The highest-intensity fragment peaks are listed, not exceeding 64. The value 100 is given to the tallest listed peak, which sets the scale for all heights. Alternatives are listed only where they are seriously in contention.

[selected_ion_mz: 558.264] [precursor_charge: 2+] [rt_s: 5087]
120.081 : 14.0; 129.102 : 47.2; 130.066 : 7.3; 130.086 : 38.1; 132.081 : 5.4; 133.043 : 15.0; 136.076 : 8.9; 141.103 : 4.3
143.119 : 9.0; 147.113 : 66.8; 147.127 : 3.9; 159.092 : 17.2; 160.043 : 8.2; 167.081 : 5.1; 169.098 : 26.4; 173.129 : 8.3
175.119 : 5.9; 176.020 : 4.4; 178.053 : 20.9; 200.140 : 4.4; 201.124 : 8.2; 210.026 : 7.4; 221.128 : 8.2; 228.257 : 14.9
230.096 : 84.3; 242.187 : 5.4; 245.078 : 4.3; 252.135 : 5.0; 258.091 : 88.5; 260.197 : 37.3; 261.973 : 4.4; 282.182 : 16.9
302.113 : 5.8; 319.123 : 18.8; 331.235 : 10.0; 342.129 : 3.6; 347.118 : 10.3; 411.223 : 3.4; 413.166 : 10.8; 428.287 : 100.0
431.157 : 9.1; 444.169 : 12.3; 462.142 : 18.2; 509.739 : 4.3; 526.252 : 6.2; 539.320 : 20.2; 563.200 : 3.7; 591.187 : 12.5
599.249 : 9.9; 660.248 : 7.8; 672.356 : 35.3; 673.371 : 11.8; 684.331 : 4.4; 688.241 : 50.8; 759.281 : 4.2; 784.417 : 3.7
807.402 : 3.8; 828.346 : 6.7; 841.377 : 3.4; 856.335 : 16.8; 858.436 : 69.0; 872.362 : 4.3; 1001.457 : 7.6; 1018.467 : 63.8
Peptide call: PC(+57.02)WDEPALK (low); else PC(+57.02)WDEPAIK (low)
Leucine and isoleucine cannot be told apart here.
Neutral mass: 1114.513 Da
Fragment annotation (first sequence):
- 129.10: y_1-H2O+
- 130.09: y_1-NH3+
- 133.04: imm C(cam)
- 141.10: int. PA-CO
- 147.11: y_1+
- 159.09: imm W
- 169.10: int. PA
- 230.10: a_2+
- 242.19: y_2-H2O+
- 245.08: int. DE
- 258.09: b_2+
- 260.20: y_2+
- 282.18: int. PAL
- 302.11: int. WD
- 319.12: int. C(+57.02)W-CO
- 331.24: y_3+
- 342.13: int. DEP
- 347.12: int. C(+57.02)W
- 411.22: int. EPAL
- 413.17: int. DEPA
- 428.29: y_4+
- 431.16: int. WDE
- 444.17: b_3+
- 462.14: int. C(+57.02)WD
- 509.74: y_8++
- 539.32: y_5-H2O+
- 591.19: int. C(+57.02)WDE
- 660.25: a_5+
- 672.36: y_6+
- 688.24: b_5+
- 856.34: b_7+
- 858.44: y_7+
- 1018.47: y_8+

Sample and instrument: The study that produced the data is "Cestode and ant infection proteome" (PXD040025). Sample from Temnothorax nylanderi. Digest: trypsin. MS/MS on Q Exactive HF, fragmentation by HCD.